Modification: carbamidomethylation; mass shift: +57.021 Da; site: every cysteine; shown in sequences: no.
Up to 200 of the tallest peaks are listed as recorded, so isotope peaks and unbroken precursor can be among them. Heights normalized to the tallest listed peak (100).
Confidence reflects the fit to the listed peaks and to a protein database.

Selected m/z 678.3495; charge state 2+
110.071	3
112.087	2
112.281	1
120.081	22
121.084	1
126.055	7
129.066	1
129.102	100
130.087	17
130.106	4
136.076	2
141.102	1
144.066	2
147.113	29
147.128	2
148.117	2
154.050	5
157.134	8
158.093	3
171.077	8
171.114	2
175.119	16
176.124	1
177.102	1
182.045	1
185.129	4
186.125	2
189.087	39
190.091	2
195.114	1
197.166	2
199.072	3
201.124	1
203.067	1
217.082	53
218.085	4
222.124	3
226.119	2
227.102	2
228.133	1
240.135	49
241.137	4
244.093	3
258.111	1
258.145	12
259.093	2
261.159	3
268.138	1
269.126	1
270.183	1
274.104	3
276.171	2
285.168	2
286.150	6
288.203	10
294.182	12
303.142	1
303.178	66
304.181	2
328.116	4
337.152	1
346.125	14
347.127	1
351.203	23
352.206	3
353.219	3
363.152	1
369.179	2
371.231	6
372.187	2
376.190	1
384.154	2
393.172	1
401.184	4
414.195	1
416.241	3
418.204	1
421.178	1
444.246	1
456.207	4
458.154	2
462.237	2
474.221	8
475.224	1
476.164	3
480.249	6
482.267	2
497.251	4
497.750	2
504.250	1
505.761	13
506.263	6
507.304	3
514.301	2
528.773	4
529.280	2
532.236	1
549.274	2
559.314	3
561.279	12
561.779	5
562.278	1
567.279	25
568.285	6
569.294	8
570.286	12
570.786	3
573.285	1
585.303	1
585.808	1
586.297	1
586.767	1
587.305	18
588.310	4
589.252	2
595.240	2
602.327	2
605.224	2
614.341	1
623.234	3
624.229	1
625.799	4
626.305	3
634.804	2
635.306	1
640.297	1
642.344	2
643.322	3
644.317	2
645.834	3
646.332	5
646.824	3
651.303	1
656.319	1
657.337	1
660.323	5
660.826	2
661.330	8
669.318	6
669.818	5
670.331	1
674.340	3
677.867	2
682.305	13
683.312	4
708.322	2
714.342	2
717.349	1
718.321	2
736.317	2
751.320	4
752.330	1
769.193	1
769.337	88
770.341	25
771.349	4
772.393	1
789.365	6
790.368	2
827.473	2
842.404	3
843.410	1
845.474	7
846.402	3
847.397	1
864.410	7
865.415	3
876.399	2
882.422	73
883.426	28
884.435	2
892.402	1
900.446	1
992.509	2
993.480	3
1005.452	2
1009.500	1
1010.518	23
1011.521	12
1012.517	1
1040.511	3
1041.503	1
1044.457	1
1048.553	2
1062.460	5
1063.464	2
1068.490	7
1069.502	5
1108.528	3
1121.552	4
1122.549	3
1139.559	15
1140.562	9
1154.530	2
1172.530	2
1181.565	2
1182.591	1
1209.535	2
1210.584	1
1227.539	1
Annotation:
y1 +R: 175.119
y2 +I: 288.203
y4 +PE: 514.301
y7 +EEQ: 900.446
y8++ +R: 528.773
y9++ +D: 586.297
b2 +AL: 185.129
b5 +DRE: 585.303
b6 +E: 714.342
b7 +Q: 842.404
b9 +PE: 1068.490
b10 +I: 1181.565
y1-NH3: 158.093
y7-H2O: 882.422
y9-NH3: 1154.530
b5-H2O: 567.279
a2: 157.134
immonium R-NH3: 112.087
y1 M+1: 176.124
b5-H2O M+1: 568.285
b7 M+1: 843.410
y7-H2O M+1: 883.426
y7-H2O M+2: 884.435
b9 M+1: 1069.502
Possible sequences:
1. ALDREEQPEIR	almost certain
Formula: C56H94N18O21 | Calculated monoisotopic mass: 1354.6841 Da | Share of listed intensity explained: 16% | Source protein: Protocadherin beta-2 (PCDHB2, Q9Y5E7) | Taxon: Homo sapiens | Observed mass: 1354.684 Da | Order not shown by the fragments: A1-L2, P8-E9

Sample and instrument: Sampled organism(s): Homo sapiens. Conditions of this sample: material: integrin adhesion complexes from keratinocytes; time: 72 h culture; extract: DTBP-crosslinked integrin adhesion complex isolation, in-gel trypsin digestion. Digestion enzyme: trypsin. The spectra were recorded on Q Exactive HF.